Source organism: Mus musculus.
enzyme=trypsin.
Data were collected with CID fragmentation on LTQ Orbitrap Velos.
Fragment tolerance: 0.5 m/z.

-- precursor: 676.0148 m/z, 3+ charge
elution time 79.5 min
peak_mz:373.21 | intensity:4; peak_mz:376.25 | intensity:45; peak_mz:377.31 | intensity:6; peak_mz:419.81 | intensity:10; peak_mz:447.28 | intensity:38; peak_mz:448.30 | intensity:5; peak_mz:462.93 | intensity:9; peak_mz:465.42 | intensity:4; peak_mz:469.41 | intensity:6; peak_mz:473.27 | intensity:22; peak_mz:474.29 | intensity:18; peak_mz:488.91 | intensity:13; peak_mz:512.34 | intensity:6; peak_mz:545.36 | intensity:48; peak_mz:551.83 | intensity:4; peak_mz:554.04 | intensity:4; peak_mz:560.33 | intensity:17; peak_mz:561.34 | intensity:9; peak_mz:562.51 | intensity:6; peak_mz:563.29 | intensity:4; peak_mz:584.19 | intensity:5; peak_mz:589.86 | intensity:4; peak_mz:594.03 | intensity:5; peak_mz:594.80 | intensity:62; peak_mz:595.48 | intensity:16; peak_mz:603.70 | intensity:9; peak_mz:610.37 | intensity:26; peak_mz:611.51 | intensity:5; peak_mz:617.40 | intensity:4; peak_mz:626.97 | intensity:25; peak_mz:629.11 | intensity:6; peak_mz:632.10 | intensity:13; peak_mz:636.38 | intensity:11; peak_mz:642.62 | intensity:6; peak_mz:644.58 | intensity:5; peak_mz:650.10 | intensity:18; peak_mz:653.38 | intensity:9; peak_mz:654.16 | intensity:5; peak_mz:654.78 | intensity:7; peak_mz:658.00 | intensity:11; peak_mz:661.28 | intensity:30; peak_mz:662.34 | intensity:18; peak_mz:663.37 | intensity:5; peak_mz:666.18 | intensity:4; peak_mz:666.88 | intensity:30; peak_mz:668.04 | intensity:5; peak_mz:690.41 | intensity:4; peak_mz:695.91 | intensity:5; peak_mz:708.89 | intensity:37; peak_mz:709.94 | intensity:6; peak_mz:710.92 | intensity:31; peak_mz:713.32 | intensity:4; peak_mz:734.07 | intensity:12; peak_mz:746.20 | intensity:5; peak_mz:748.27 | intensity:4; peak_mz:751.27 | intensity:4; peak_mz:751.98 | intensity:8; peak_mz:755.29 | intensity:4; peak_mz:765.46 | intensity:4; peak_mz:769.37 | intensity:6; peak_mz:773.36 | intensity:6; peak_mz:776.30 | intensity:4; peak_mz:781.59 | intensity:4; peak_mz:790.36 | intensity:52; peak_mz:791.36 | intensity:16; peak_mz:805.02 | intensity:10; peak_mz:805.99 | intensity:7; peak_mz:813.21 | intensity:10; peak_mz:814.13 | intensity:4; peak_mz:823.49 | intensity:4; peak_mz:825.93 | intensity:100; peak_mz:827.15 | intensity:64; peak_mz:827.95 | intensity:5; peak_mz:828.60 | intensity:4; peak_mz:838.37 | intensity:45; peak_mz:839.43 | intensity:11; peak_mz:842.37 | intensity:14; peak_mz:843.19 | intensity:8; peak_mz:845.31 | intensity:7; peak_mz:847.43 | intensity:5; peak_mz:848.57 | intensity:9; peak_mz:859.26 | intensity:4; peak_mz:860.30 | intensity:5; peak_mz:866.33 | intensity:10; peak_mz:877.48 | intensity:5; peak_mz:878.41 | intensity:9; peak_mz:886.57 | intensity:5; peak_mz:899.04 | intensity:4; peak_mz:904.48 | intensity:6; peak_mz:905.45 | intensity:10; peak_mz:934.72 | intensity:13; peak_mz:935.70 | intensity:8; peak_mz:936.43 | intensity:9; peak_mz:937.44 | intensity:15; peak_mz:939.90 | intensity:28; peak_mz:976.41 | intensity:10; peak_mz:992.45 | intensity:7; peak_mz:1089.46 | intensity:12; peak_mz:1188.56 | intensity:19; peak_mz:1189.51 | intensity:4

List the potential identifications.
#1 (+229.16)-STAC(+125.05)QMLVC(+125.05)YAK(+229.16) - 99%

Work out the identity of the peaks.
376.25 is y1; 377.31 is y1 M+1; 419.81 is y4++; 447.28 is y2; 448.30 is y2 M+1; 488.91 is b6++; 545.36 is b7++; 594.80 is b8++; 610.37 is y3; 611.51 is y3 M+1; 708.89 is b9++; 769.37 is y9++; 790.36 is b10++; 805.02 is y10++; 825.93 is b11++; 838.37 is y4; 839.43 is y4 M+1; 845.31 is b5; 937.44 is y5; 976.41 is b6; 1089.46 is b7; 1188.56 is b8; 1189.51 is b8 M+1

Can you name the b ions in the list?
b5, b6, b7, b8, b9, b10 and b11.